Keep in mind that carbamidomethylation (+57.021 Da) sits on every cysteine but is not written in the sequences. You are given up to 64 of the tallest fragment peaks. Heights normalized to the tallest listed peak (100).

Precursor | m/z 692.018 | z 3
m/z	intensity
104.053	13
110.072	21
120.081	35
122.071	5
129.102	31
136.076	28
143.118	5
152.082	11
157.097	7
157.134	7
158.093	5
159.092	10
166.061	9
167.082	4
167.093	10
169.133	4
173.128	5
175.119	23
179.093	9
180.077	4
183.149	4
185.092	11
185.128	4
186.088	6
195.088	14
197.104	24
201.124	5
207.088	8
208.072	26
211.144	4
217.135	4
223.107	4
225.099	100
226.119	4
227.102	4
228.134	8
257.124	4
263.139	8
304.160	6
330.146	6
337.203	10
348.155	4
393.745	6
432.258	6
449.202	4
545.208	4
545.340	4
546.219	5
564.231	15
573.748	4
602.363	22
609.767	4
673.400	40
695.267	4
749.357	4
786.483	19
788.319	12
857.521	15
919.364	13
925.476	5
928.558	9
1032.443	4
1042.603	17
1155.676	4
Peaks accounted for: y1 +R 175.119; y2 +E 304.160; y3 +K 432.258; y4 +L 545.340; y5 +G 602.363; y6 +A 673.400; y6++ 337.203; y7 +I 786.483; y7++ 393.745; y8 +A 857.521; y9 +A 928.558; y10 +N 1042.603; y11 +I 1155.676; y17++ 925.476; b2 +SH 225.099; b7 788.319; b8 +M 919.364; b9 +I 1032.443; b10++ +N 573.748; y1-NH3 158.093; b2-H2O 207.088; a2 197.104; int PS-CO 157.097; int AI-CO 157.134; int PS-H2O 167.082; int PS 185.092; int AI 185.128; int NA 186.088; int IN 228.134; int NAA 257.124; int PSY-H2O 330.146; int PSY 348.155; int PSYT 449.202; int PSYTD 564.231; int PSYTDM 695.267; imm(M) 104.053; imm(H) 110.072; imm(Y) 136.076
Possible identities:
1. SHPSYTDMINAAIAGLKER (0.99)
Formula: C89H144N26O29S; Backbone bonds with an ion: 13 of 18; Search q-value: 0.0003; Residues the ladder does not order: S1-H2, P3-D7

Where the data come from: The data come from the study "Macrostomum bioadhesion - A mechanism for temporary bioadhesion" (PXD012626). Taxonomy: Macrostomum lignano. Proteolysis was carried out with trypsin. Data were collected with HCD fragmentation on Q Exactive.